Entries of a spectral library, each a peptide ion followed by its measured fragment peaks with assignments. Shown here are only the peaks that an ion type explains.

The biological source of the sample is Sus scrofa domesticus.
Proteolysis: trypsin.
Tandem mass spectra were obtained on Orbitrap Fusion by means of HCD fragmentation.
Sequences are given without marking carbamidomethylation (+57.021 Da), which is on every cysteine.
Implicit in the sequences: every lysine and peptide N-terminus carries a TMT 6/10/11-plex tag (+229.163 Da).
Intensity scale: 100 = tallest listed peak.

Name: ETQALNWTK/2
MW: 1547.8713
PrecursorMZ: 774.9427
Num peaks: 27
159.09 8 imm. W
230.17 100 cleaved tag
331.22 21 a1
359.21 40 b1
376.28 40 y1
432.27 8 a2
460.26 23 b2
477.32 32 y2
560.32 15 a3
588.32 41 b3
631.36 9 a4
659.35 40 b4
663.40 32 y3
744.44 6 a5
765.94 10 parent-H2O(2+)
766.43 24 parent-NH3(2+)
772.44 29 b5
777.44 27 y4
858.49 4 a6
886.48 37 b6
890.53 18 y5
961.56 20 y6
1044.57 6 a7
1072.57 12 b7
1089.62 7 y7
1173.61 5 b8
1190.66 12 y8
Estimated probability: 0.99

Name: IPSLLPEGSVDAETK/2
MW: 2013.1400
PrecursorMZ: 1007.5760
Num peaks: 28
167.08 3 int PS-H2O
185.09 5 int PS
227.10 3 int PE
230.17 100 cleaved tag
280.17 11 int PSL-H2O
298.18 16 int PSL
315.26 43 a1
343.25 65 b1
376.28 27 y1
411.26 4 int PSLL
477.32 15 y2
527.34 8 b3
585.25 3 int PEGSVD
606.37 6 y3
612.43 10 a4
631.33 6 y10(2+)
640.42 24 b4
677.40 25 y4
725.51 4 a5
753.51 21 b5
792.43 10 y5
978.53 5 y7
1035.55 10 y8
1164.59 3 y9
1243.63 3 y10-H2O
1261.65 39 y10
1374.73 4 y11
1671.90 5 y14
Estimated probability: 0.99

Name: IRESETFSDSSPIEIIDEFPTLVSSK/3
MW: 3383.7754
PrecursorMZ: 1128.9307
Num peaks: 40
120.08 18 imm. F
181.10 10 int PT-H2O
183.15 20 int PI-CO
199.11 10 int PT
211.14 13 int PI
215.14 14 int TL
229.12 6 int ID
230.17 66 cleaved tag
294.18 11 int PTL-H2O
312.19 8 int PTL
315.26 7 a1
340.19 27 int PIE
343.25 11 b1
376.27 54 y1
427.22 6 int SPIE
453.27 9 int PIEI
463.31 26 y2
550.34 70 y3
647.83 49 b9(2+)
649.41 48 y4
691.34 14 b10(2+)
725.85 18 b11-H2O(2+)
726.35 20 b11-H2O(2+) isotope
734.86 31 b11(2+)
762.49 19 y5
774.38 19 b12-H2O(2+)
783.38 11 b12(2+)
839.92 31 b13(2+)
863.54 14 y6
895.94 8 b14-NH3(2+)
904.45 100 b14(2+)
960.59 98 y7
960.99 28 b15(2+)
1075.04 23 b17(2+)
1107.66 14 y8
1139.56 7 b18(2+)
1294.65 9 b9
1351.73 8 y10
1450.69 6 b11-H2O
1468.70 6 b11
Estimated probability: 0.99

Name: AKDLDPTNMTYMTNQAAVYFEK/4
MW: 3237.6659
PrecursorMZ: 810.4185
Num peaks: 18
120.08 27 imm. F
136.08 29 imm. Y
230.17 76 cleaved tag
376.28 100 y1
387.25 12 b3(2+)
501.30 37 b5(2+)
505.32 78 y2
652.39 28 y3
657.38 18 b8(2+)
722.89 18 b9(2+)
764.42 36 b10-H2O(2+)
773.42 37 b10(2+)
815.45 37 y4
845.95 12 b11-H2O(2+)
854.95 17 b11(2+)
914.52 12 y5
985.55 10 y6
1001.60 11 b5
Estimated probability: 0.90

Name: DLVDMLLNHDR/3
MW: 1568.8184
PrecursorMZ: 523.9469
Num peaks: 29
104.05 8 imm. M
110.07 7 imm. H
158.09 2 y1-NH3
175.12 26 y1
214.11 4 y3(2+)
230.17 13 cleaved tag
252.11 5 int NH
253.09 4 int HD
271.13 3 y4(2+)
290.15 6 y2
319.16 2 y5-NH3(2+)
345.20 21 b1
367.14 2 int NHD
410.18 4 y3-NH3
427.20 9 y3
430.29 7 a2
458.28 29 b2
529.35 3 a3
541.25 23 y4
557.35 13 b3
637.30 5 y5-NH3
654.33 27 y5
672.38 100 b4
767.41 9 y6
775.42 4 a5
803.41 25 b5
898.46 2 y7
916.50 5 b6
1013.48 2 y8
Estimated probability: 0.99